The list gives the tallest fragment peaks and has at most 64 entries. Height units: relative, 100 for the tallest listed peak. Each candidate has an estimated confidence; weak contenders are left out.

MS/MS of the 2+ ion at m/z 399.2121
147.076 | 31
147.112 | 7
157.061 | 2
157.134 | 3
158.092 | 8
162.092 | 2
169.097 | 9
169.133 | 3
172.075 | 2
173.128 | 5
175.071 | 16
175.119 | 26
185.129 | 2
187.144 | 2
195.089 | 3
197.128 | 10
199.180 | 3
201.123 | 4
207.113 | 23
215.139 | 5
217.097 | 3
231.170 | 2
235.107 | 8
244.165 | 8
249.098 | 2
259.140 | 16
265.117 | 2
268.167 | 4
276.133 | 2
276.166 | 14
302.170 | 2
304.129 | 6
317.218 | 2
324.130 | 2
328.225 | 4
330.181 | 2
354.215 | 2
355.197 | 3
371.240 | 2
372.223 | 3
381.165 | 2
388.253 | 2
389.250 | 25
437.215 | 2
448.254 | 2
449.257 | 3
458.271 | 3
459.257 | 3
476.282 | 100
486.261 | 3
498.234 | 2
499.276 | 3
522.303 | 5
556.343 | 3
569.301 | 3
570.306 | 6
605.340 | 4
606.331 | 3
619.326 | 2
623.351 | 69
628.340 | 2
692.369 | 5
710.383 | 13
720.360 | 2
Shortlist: {"SSFSITR": "99%"}
Modified residues: none
Calculated mass: 796.4079 Da
Precursor error: +2.2 ppm
Bond coverage: 6 of 6
Source protein: Thyroid hormone receptor-associated protein 3 (THRAP3, Q9Y2W1)
Protein positions: 559-565
Organism: Homo sapiens
Precursor neutral mass: 796.410 Da
Residues the ladder does not order: none
Labelled peaks: 147.076 (a2) | 157.061 (b2-H2O) | 158.092 (y1-NH3) | 173.128 (int(SI-CO)) | 175.071 (b2) | 175.119 (y1) | 187.144 (int(IT-CO)) | 197.128 (int(IT-H2O)) | 201.123 (int(SI)) | 207.113 (int(SF-CO)) | 215.139 (int(IT)) | 217.097 (int(SF-H2O)) | 235.107 (int(SF)) | 259.140 (y2-NH3) | 276.166 (y2) | 302.170 (int(SIT)) | 304.129 (b3-H2O) | 371.240 (y3-H2O) | 372.223 (y3-NH3) | 389.250 (y3) | 458.271 (y4-H2O) | 459.257 (y4-NH3) | 476.282 (y4) | 605.340 (y5-H2O) | 623.351 (y5) | 692.369 (y6-H2O) | 710.383 (y6)

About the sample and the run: Species: Homo sapiens. Experimental condition: material: cells; extract: streptavidin pull-down of biotinylated proteins. Digestion protease: trypsin. Instrument: Q Exactive HF. Charge deconvolution was applied to those fragments whose charge was readable.